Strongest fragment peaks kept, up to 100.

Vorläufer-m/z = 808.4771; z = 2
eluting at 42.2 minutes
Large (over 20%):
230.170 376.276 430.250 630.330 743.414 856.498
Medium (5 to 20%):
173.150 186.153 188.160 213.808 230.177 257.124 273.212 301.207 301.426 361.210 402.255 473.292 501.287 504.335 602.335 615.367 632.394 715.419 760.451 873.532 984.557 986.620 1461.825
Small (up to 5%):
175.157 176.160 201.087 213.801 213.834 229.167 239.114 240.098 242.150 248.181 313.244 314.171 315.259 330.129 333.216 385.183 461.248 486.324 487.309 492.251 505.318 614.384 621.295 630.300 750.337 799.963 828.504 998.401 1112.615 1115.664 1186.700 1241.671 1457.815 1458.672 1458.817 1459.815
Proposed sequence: (+229.16)-AEAELLQQQK(+229.16) (0.99)
PTMs: a TMT 6/10/11-plex tag on the N-terminus and a TMT 6/10/11-plex tag on K10 | Calculated monoisotopic mass: 1614.9347 Da | Precursor error: +3.1 ppm | Bond coverage: 9 of 9 | Protein: Plectin (Plec, Q9QXS1) | Location: 2472-2481 | Organism: Mus musculus | Measured neutral mass: 1614.940 Da | Residues whose order the peaks leave open: none
Marked peaks:
201.087	int(EA)
230.170	whole tag
242.150	int(LQ)
257.124	int(QQ)
273.212	a1
301.207	b1
314.171	int(AEL)
330.129	int(EAE)
376.276	y1
385.183	int(QQQ)
402.255	a2
430.250	b2
473.292	a3
486.324	y2-H2O
487.309	y2-NH3
501.287	b3
504.335	y2
602.335	a4
614.384	y3-H2O
615.367	y3-NH3
630.330	b4
632.394	y3
715.419	a5
743.414	b5
760.451	y4
799.963	precursor-NH3(2+)
828.504	a6
856.498	b6
873.532	y5
984.557	b7
986.620	y6
1112.615	b8
1115.664	y7
1186.700	y8

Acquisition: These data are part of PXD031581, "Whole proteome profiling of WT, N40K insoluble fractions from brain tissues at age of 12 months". The sample was taken from Mus musculus. Sample conditions: run type: fraction series; material: hippocampus; time: 12 months of age; extract: RIPA-insoluble fraction (8 M urea, 2% SDS); tmt mix: wild type and N40K transgenic; fraction: 36. The peptides result from digestion with trypsin. The fragmentation method was HCD, and the measurements were made on Q Exactive HF.